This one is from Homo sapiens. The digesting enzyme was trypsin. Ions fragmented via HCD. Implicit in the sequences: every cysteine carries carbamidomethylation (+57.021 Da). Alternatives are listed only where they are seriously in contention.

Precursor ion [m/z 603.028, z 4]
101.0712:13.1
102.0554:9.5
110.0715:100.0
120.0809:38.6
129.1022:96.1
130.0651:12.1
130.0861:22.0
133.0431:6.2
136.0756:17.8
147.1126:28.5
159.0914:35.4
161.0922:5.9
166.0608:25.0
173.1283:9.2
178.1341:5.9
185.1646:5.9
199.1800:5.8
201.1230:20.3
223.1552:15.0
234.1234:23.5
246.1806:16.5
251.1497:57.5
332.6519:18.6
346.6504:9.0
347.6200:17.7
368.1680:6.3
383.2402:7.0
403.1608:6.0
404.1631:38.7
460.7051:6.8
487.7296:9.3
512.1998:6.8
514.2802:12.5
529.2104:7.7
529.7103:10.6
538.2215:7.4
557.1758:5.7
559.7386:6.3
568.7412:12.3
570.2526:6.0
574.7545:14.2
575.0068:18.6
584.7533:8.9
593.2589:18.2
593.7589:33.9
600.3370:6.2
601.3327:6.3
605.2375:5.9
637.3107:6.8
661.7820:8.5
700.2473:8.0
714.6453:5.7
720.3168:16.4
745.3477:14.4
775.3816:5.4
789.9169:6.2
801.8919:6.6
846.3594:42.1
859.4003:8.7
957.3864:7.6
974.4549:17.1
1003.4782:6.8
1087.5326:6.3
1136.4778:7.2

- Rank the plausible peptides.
  LHCSGHDLSEWLKGCDMHVK [confident]

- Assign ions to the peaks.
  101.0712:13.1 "?"
102.0554:9.5 "Imm-E"
110.0715:100.0 "Imm-H"
120.0809:38.6 "?"
129.1022:96.1 "y1-H2O"
130.0651:12.1 "?"
130.0861:22.0 "y1-NH3"
133.0431:6.2 "Imm-C(cam)"
136.0756:17.8 "?"
147.1126:28.5 "y1"
159.0914:35.4 "Imm-W"
161.0922:5.9 "?"
166.0608:25.0 "?"
173.1283:9.2 "internal LS-CO"
178.1341:5.9 "?"
185.1646:5.9 "?"
199.1800:5.8 "?"
201.1230:20.3 "internal LS"
223.1552:15.0 "a2"
234.1234:23.5 "?"
246.1806:16.5 "y2"
251.1497:57.5 "b2"
332.6519:18.6 "?"
346.6504:9.0 "b6 2+"
347.6200:17.7 "?"
368.1680:6.3 "?"
383.2402:7.0 "y3"
403.1608:6.0 "internal SEW"
404.1631:38.7 "b7 2+"
460.7051:6.8 "b8 2+"
487.7296:9.3 "y8 2+"
512.1998:6.8 "?"
514.2802:12.5 "y4"
529.2104:7.7 "?"
529.7103:10.6 "?"
538.2215:7.4 "?"
557.1758:5.7 "?"
559.7386:6.3 "b10-H2O 2+"
568.7412:12.3 "b10 2+"
570.2526:6.0 "?"
574.7545:14.2 "y19 4+"
575.0068:18.6 "y19 4+ 13C"
584.7533:8.9 "?"
593.2589:18.2 "?"
593.7589:33.9 "?"
600.3370:6.2 "?"
601.3327:6.3 "?"
605.2375:5.9 "?"
637.3107:6.8 "y10 2+"
661.7820:8.5 "b11 2+"
700.2473:8.0 "?"
714.6453:5.7 "?"
720.3168:16.4 "y18 3+"
745.3477:14.4 "y12 2+"
775.3816:5.4 "?"
789.9169:6.2 "?"
801.8919:6.6 "y13 2+"
846.3594:42.1 "y7"
859.4003:8.7 "y14 2+"
957.3864:7.6 "?"
974.4549:17.1 "y8"
1003.4782:6.8 "?"
1087.5326:6.3 "y9"
1136.4778:7.2 "b10"